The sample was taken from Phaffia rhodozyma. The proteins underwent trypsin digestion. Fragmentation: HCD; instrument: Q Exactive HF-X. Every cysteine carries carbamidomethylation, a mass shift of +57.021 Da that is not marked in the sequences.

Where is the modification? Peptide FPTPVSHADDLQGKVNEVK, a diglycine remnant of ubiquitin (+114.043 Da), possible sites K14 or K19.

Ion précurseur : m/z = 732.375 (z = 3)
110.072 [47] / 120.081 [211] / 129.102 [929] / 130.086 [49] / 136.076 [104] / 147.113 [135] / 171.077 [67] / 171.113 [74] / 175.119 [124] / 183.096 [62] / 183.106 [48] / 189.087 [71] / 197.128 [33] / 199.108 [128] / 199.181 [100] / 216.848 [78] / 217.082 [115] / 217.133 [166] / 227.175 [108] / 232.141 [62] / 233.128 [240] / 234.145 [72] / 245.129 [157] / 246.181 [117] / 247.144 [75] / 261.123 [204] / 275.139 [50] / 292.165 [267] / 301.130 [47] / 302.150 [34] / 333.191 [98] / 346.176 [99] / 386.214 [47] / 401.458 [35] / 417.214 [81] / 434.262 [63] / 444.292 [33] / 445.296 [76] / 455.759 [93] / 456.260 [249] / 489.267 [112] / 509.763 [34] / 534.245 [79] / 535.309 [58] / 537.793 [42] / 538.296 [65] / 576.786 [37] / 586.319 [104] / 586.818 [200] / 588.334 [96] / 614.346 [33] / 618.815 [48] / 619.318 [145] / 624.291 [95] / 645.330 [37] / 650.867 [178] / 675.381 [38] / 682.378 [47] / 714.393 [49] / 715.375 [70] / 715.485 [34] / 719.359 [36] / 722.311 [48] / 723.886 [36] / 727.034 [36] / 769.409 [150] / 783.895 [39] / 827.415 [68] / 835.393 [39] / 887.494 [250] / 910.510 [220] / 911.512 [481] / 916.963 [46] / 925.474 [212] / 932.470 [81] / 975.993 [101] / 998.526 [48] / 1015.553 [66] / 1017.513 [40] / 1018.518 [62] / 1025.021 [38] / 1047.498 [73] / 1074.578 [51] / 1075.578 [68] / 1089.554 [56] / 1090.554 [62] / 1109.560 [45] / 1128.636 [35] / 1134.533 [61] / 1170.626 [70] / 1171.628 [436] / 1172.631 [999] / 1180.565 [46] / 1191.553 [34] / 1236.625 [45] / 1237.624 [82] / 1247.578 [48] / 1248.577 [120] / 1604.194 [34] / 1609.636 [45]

Position of the modification: K14. Written out: FPTPVSHADDLQGK(+114.04)VNEVK. What is seen for y1+ at 147.113, y2+ at 246.181 and y5+ at 588.334 fits K14 and does not fit K19.

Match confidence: very strong
Identified fragments: 129.102 y1-H2O+; 887.494 y7+; 925.474 y16++; 120.081 immonium F; 217.133 a2+; 245.129 b2+; 619.318 int. PTPVSH; 147.113 y1+; 246.181 y2+; 489.267 y4+; 975.993 y17++; 346.176 b3+; 588.334 y5+; 534.245 b10++; 715.375 y12++; 827.415 y14++; 1015.553 y8+; 130.086 y1-NH3+; 998.526 y8-NH3+; 110.072 immonium H; 1180.565 b11+; 916.963 y16-NH3++; 783.895 y13++; 1128.636 y9+
Likely co-fragmented peptide: TDGGSDYSFTSLSK/2 at m/z 732.83, with 217.082 b2+; 234.145 y2+; 434.262 y4+; 535.309 y5+; 682.378 y6+; 769.409 y7+; 932.470 y8+; 1047.498 y9+; 1134.533 y10+; 1191.553 y11+; 1248.577 y12+